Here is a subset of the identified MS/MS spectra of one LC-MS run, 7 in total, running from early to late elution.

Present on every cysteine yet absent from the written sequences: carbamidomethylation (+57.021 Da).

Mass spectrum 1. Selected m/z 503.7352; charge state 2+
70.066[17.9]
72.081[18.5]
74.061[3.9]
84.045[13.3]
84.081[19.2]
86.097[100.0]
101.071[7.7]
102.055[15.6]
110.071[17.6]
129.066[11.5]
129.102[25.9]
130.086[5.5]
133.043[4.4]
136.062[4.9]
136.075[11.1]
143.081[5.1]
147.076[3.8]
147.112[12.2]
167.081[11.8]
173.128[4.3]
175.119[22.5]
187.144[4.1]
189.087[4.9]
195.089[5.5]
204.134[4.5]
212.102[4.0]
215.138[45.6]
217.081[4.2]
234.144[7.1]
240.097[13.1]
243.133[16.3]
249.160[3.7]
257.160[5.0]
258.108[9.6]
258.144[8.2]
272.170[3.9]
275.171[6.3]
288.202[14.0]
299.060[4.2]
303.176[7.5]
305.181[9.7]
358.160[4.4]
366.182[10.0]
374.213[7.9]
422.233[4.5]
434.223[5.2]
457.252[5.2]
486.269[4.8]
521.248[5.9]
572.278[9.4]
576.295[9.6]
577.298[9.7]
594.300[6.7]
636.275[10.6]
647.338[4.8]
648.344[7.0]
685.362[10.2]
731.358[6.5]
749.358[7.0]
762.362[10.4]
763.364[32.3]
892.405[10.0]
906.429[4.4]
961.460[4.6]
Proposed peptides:
  EQLDM(ox)AGAR	firm
Share of listed intensity explained: 35%
Ions assigned: y1+ +R (175.119), y3+ +GA (303.176), y4+ +A (374.213), y5+ +M(ox) (521.248), y6+ +D (636.275), y7+ +L (749.358), b2+ +EQ (258.108), y5-CH4SO+ (457.252), y6-CH4SO+ (572.278), y7-CH4SO+ (685.362), b2-H2O+ (240.097), a1+ (102.055), imm E-H2O (84.045), imm L/I (86.097), imm Q (101.071)

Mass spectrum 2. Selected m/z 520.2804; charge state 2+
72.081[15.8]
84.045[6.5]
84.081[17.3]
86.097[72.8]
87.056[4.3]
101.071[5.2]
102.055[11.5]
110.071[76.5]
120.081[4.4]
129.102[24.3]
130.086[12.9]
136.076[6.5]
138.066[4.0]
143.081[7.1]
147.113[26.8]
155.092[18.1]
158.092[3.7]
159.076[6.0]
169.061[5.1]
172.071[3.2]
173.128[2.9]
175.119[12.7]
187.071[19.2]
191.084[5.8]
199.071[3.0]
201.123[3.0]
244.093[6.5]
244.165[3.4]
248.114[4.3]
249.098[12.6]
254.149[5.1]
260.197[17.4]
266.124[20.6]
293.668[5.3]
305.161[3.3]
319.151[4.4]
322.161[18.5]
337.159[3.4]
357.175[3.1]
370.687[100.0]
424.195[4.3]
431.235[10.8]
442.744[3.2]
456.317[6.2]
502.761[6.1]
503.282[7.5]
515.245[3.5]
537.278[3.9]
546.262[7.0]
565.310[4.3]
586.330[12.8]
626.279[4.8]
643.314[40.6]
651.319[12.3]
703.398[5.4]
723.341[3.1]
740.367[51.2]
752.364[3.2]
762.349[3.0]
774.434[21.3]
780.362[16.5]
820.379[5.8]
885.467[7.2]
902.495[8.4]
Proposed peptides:
  HQASINELK	firm
Share of listed intensity explained: 52%
Ions assigned: y1+ +K (147.113), y2+ +L (260.197), y4+ +NE (503.282), y6+ +SI (703.398), y7+ +A (774.434), y8+ +Q (902.495), b2+ +HQ (266.124), b3+ +A (337.159), b4+ +S (424.195), b5+ +I (537.278), b6+ +N (651.319), b7+ +E (780.362), y1-H2O+ (129.102), y1-NH3+ (130.086), y8-NH3+ (885.467), y8-H2O++ (442.744), b2-H2O+ (248.114), b2-NH3+ (249.098), b3-H2O+ (319.151), b7-H2O+ (762.349), a7+ (752.364), int. AS (159.076), int. SI-CO (173.128), int. SI (201.123), int. NE (244.093), int. INE (357.175), imm E-H2O (84.045), imm K-NH3 (84.081), imm L/I (86.097), imm N (87.056), imm Q (101.071), imm E (102.055), imm H (110.071)

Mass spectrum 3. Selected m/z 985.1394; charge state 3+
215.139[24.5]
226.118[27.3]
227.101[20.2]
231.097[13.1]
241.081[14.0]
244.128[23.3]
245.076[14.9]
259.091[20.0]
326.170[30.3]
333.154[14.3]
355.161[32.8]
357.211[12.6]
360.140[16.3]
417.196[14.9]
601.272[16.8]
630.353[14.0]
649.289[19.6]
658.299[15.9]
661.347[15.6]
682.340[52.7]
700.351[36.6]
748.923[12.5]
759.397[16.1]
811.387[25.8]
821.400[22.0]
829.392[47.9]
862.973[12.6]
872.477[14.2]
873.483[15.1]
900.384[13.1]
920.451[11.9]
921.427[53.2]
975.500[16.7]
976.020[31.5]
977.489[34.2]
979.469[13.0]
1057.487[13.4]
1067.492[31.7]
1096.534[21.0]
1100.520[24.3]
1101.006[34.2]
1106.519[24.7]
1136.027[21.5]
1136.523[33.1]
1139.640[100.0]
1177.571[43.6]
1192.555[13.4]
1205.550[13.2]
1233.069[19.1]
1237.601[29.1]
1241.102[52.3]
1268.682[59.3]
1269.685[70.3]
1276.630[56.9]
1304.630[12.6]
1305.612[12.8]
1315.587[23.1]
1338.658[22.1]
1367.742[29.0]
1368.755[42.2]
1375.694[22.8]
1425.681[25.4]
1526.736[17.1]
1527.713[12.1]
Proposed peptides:
  LTEEPLASDAANDNHVVAEGVTEESLSR	good
Share of listed intensity explained: 28%
Ions assigned: y7+ (821.400), y8+ +V (920.451), y9+ +G (977.489), y10+ +E (1106.519), y11+ +A (1177.571), y12+ +V (1276.630), y13+ +V (1375.694), y21++ (1100.520), y22++ +A (1136.027), y23++ +L (1192.555), y24++ +P (1241.102), y25++ +E (1305.612), b2+ +LT (215.139), b3-H2O+ (326.170), precursor-NH3+++ (979.469), int. TEE (360.140), int. ESLS (417.196), y22++ isotope (1136.523)

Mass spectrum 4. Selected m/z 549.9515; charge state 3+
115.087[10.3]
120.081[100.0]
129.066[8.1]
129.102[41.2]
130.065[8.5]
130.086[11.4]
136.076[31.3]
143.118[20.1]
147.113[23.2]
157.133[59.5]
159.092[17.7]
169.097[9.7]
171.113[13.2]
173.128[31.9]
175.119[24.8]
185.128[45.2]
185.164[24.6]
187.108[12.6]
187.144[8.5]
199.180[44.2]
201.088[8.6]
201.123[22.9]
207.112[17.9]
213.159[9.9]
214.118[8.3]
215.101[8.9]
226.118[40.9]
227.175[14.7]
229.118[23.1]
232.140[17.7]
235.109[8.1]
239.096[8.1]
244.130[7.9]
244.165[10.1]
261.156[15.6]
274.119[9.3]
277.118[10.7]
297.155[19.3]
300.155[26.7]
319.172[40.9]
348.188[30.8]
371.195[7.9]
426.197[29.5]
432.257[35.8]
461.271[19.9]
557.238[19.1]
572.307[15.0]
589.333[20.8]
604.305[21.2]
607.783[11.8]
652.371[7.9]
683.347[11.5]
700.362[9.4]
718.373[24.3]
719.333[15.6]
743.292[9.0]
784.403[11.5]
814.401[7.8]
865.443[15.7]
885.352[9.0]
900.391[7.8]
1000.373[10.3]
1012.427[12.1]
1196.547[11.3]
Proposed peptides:
  LLPQAEMFEQLSNK	firm
Share of listed intensity explained: 38%
Ions assigned: y1+ +K (147.113), y2+ +N (261.156), y3+ +S (348.188), y4+ +L (461.271), y5+ +Q (589.333), y6+ +E (718.373), y7+ +F (865.443), b2+ +LL (227.175), b6+ (652.371), y1-H2O+ (129.102), y1-NH3+ (130.086), y2-NH3+ (244.130), y5-NH3+ (572.307), y6-H2O+ (700.362), a2+ (199.180), int. PQA (297.155), int. EQL (371.195), int. PQAE (426.197), int. PQAEM (557.238), imm F (120.081)

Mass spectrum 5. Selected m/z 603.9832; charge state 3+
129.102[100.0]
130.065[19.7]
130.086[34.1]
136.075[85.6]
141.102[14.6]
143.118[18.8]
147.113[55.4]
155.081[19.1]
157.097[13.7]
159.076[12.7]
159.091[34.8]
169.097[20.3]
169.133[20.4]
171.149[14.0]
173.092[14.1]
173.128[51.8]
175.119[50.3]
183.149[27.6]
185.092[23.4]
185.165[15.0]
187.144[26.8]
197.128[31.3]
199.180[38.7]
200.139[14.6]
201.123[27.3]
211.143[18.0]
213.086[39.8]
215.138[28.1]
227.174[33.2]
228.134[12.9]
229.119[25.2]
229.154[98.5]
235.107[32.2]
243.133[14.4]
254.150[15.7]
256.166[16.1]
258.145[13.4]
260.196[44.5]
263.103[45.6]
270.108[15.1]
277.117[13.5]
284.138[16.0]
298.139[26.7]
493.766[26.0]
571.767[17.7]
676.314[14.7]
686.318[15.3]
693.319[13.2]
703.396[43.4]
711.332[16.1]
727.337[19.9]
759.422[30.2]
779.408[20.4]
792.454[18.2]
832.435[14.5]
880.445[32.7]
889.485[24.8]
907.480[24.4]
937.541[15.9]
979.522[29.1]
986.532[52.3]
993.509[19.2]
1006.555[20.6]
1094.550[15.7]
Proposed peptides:
  GPASTPAELPWTNIDLK	good
Share of listed intensity explained: 29%
Ions assigned: y1+ +K (147.113), y2+ +L (260.196), y6+ (703.396), y7+ +W (889.485), y8+ +P (986.532), y8++ (493.766), b2+ +GP (155.081), b8+ (711.332), y1-H2O+ (129.102), y1-NH3+ (130.086), b8-H2O+ (693.319), int. PAE (298.139), int. PWTNID (727.337), imm W (159.091)

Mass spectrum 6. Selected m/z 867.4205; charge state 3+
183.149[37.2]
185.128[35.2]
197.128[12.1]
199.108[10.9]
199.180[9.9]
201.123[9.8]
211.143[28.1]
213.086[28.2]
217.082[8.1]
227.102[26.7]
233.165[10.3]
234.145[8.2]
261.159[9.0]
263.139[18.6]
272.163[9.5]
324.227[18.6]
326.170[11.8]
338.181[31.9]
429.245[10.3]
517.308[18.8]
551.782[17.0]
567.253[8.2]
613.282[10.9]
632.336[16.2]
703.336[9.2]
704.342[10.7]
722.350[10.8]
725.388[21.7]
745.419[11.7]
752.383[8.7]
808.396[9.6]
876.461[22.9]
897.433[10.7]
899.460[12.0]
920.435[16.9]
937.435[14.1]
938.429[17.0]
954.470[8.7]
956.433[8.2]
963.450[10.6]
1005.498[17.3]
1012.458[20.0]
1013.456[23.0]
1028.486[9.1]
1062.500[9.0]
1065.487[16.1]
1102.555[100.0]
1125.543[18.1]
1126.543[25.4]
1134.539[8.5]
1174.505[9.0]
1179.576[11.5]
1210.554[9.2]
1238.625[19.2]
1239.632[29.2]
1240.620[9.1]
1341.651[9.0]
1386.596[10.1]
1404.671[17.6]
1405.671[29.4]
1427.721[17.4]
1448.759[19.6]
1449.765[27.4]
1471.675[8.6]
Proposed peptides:
  EYYKNGTVM(ox)APDLPEMLDLAGTR	good
Share of listed intensity explained: 25%
Ions assigned: y5+ (517.308), y6+ +D (632.336), y7+ +L (745.419), y8+ +M (876.461), y9+ +E (1005.498), y10+ +P (1102.555), y10++ (551.782), y13+ +PDL (1427.721), b20++ (1134.539), b8-H2O+ (937.435), b8-NH3+ (938.429), int. PDL (326.170)

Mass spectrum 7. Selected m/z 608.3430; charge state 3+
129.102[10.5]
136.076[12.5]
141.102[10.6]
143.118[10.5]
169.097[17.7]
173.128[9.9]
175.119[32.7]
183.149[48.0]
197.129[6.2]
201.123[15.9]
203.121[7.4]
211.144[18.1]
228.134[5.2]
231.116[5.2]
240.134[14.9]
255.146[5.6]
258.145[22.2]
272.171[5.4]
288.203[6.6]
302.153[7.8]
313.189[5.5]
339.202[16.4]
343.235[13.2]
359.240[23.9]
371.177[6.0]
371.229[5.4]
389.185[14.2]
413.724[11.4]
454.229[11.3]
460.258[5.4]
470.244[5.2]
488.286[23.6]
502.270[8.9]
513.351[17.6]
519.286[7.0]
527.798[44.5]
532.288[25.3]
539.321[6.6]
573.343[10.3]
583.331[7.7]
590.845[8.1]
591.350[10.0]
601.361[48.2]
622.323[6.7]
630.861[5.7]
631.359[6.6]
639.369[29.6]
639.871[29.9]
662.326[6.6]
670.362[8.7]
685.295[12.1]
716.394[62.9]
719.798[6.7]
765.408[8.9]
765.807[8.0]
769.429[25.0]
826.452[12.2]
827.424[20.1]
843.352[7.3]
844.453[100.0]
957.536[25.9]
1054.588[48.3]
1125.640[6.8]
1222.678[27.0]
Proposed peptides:
  LSGIMVPAPIQDLEALR	firm
Share of listed intensity explained: 72%
Ions assigned: y1+ +R (175.119), y2+ +L (288.203), y3+ +A (359.240), y4+ +E (488.286), y5+ +L (601.361), y6+ +D (716.394), y7+ +Q (844.453), y8+ +I (957.536), y9+ +P (1054.588), y9++ (527.798), y11+ +PA (1222.678), b2+ +LS (201.123), b3+ +G (258.145), b4+ +I (371.229), b5+ +M (502.270), b8+ +VPA (769.429), y7-NH3+ (827.424), y7-H2O++ (413.724), y9-NH3++ (519.286), b3-H2O+ (240.134), b6-H2O+ (583.331), a2+ (173.128), a4+ (343.235), int. PA-CO (141.102), int. PA (169.097), int. PI-CO (183.149), int. VP (197.129), int. MV-CO (203.121), int. PI (211.144), int. MV (231.116), int. GIM (302.153), int. PIQ (339.202), int. SGIM (389.185), int. PIQD (454.229), int. PAPIQD (622.323)

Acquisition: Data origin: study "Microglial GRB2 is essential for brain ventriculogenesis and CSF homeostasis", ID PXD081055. Organism(s): Mus musculus. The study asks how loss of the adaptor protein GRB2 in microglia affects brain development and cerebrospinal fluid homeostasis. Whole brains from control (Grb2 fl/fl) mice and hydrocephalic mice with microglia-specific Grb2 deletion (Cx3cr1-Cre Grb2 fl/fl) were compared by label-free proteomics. Whole brain lysed in RIPA, reduced, alkylated, chloroform/methanol precipitated, LysC/trypsin digested, C18 desalted; nanoLC (nanoACQUITY C18, 180 min gradient) on Q Exactive Plus, data-dependent top-20 HCD, label-free quantification. The sample: material: whole brain; genotype: microglia-specific Grb2 knockout (Cx3cr1-Cre Grb2 fl/fl); health: hydrocephalus. The peptides result from digestion with trypsin. Recorded with HCD fragmentation (instrument: Q Exactive Plus).